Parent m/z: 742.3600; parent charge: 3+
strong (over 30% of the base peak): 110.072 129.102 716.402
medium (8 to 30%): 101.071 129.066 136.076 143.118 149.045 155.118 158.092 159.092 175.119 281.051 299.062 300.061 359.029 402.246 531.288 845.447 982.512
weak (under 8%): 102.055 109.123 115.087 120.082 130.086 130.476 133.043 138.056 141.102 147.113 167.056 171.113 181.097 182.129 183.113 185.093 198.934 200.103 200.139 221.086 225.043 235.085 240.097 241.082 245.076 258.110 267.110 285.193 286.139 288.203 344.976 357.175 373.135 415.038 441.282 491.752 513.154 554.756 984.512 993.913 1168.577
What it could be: {"KAAGIDEQEN(deam)WHEGKENIR": "50%", "KAAGIDEQ(deam)ENWHEGKENIR": "35%", "KAAGIDEQENWHEGKENIR isolated at M+1": "15%"}
Peak identities, assuming the first: immonium H (110.07); y6 (716.40); y7 (845.45); y1 (175.12); y8 (982.51); immonium W (159.09); y3 (402.25); immonium Q (101.07); y1-NH3 (158.09); y4 (531.29); y9 (1168.58); b2 (200.14); b2-NH3 (183.11); internal DEQ (373.14); internal AAG (200.10); internal ENI (357.18); immonium E (102.06); y2 (288.20); y8^2 (491.75); b2-H2O (182.13); b5 (441.28); internal GID (286.14)

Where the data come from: Species: Homo sapiens. Recorded for this sample: strain: HUVEC (primary human umbilical vein endothelial cells); material: endothelial cells; extract: cytoplasmic protein fraction; treatment: untreated control; method: Q Exactive, data-dependent acquisition, label-free. Enzyme: trypsin. The experiment used HCD for fragmentation.